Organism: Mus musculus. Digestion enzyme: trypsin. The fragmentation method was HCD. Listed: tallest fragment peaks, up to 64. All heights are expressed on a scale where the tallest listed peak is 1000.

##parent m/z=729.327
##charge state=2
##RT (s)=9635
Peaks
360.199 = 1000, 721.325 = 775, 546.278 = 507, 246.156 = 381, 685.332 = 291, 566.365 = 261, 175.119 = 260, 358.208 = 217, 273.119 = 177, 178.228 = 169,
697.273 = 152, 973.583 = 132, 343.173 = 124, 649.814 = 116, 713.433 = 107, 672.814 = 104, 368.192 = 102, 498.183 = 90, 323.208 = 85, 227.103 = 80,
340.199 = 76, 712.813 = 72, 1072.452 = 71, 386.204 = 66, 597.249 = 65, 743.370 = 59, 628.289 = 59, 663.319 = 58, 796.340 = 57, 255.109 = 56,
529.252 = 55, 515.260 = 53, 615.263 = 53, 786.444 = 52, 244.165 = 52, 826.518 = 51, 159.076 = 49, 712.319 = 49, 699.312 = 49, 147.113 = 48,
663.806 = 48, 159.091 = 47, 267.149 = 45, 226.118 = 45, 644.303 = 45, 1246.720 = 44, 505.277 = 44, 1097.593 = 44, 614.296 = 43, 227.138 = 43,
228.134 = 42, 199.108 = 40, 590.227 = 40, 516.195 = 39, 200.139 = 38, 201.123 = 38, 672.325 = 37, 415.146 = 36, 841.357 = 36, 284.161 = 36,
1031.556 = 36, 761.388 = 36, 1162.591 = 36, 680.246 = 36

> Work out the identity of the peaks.
175.119 (y1), 246.156 (y2), 360.199 (y3), 546.278 (y4), 697.273 (y5), 796.340 (y6), 1072.452 (y8), 159.076 (b2), 273.119 (b4), 386.204 (b5), 761.388 (b8), 343.173 (y3-NH3), 529.252 (y4-NH3), 680.246 (y5-NH3), 255.109 (b4-H2O), 368.192 (b5-H2O), 515.260 (b6-H2O), 644.303 (b7-H2O), 743.370 (b8-H2O), 358.208 (a5), 228.134 (internal GGI), 159.091 (immonium W)

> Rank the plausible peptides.
GTGGIFEVC(+47.98)WNAR
How sure: 90%